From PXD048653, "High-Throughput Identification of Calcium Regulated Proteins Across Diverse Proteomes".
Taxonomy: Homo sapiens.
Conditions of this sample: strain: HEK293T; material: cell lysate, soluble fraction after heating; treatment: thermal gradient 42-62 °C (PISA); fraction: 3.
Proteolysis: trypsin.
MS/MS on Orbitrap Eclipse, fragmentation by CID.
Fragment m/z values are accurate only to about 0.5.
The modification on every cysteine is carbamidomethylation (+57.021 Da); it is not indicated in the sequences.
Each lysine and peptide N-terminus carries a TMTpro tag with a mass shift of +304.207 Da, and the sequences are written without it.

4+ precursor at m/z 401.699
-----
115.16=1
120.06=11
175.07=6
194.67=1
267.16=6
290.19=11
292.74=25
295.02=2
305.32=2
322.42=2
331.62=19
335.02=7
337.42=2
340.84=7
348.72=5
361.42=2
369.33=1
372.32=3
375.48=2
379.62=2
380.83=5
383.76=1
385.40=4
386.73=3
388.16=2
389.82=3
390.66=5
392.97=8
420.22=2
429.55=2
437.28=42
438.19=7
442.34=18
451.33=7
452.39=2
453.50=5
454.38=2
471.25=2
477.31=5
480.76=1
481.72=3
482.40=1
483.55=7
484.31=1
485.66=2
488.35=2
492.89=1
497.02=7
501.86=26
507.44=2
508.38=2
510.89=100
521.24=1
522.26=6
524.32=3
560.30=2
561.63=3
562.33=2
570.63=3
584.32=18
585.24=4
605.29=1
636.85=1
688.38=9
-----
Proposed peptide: CFRDHFFDR
Confidence in the match: 99%
Chemical formula: C66[13C]7H103N19[15N]2O18S; Matched intensity: 59%; Protein: Asparagine--tRNA ligase, cytoplasmic (NARS1, O43776); Measured neutral mass: 1602.767 Da; Stretches of unproven order: C1-F2, R3-D4
Matched peaks:
-----
115.16=1 [none]
120.06=11 [imm F]
175.07=6 [y1+]
194.67=1 [none]
267.16=6 [none]
290.19=11 [y2+]
292.74=25 [y4++]
295.02=2 [none]
305.32=2 [none]
322.42=2 [none]
331.62=19 [y7+++]
335.02=7 [none]
337.42=2 [none]
340.84=7 [none]
348.72=5 [none]
361.42=2 [y5++]
369.33=1 [none]
372.32=3 [none]
375.48=2 [none]
379.62=2 [none]
380.83=5 [none]
383.76=1 [none]
385.40=4 [none]
386.73=3 [none]
388.16=2 [none]
389.82=3 [none]
390.66=5 [none]
392.97=8 [none]
420.22=2 [none]
429.55=2 [none]
437.28=42 [y3+]
438.19=7 [y3+ isotope]
442.34=18 [b4++]
451.33=7 [none]
452.39=2 [none]
453.50=5 [none]
454.38=2 [none]
471.25=2 [none]
477.31=5 [none]
480.76=1 [none]
481.72=3 [none]
482.40=1 [none]
483.55=7 [none]
484.31=1 [none]
485.66=2 [none]
488.35=2 [none]
492.89=1 [none]
497.02=7 [none]
501.86=26 [b5-H2O++]
507.44=2 [none]
508.38=2 [none]
510.89=100 [b5++]
521.24=1 [none]
522.26=6 [none]
524.32=3 [none]
560.30=2 [none]
561.63=3 [none]
562.33=2 [none]
570.63=3 [none]
584.32=18 [none]
585.24=4 [none]
605.29=1 [none]
636.85=1 [none]
688.38=9 [none]
-----